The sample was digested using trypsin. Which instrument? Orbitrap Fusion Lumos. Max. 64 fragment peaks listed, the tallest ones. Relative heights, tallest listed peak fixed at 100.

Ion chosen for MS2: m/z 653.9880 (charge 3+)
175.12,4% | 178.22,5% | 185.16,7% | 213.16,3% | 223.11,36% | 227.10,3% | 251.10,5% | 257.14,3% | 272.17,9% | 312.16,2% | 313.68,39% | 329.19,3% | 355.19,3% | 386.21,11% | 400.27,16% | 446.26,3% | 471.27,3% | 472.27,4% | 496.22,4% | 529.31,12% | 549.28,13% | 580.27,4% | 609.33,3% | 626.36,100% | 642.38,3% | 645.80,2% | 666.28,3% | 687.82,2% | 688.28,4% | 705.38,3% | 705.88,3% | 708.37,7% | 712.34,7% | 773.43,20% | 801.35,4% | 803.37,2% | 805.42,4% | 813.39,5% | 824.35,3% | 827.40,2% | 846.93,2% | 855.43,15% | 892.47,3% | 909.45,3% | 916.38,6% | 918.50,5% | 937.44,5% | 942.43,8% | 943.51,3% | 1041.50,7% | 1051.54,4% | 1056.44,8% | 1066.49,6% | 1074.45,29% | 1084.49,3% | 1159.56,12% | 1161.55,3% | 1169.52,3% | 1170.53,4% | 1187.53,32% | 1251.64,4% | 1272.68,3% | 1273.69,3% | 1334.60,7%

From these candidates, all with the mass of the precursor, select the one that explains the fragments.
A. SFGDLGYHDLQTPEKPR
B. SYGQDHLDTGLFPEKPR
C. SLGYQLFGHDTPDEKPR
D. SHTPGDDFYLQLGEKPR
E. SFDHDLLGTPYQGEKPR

B

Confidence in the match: 0.99
Ion assignments: 175.12 is y1, 223.11 is a2, 227.10 is internal-PE, 251.10 is b2, 272.17 is y2, 313.68 is y5++, 355.19 is internal-PEK, 400.27 is y3, 472.27 is y8++, 529.31 is y4, 609.33 is y5-NH3, 626.36 is y5, 705.38 is y12++, 705.88 is y12++ isotope, 773.43 is y6, 801.35 is b7, 855.43 is y15++, 916.38 is b8, 1056.44 is b10-H2O, 1074.45 is b10, 1169.52 is b11-H2O, 1170.53 is b11-H2O isotope, 1187.53 is b11, 1272.68 is y11, 1273.69 is y11 isotope, 1334.60 is b12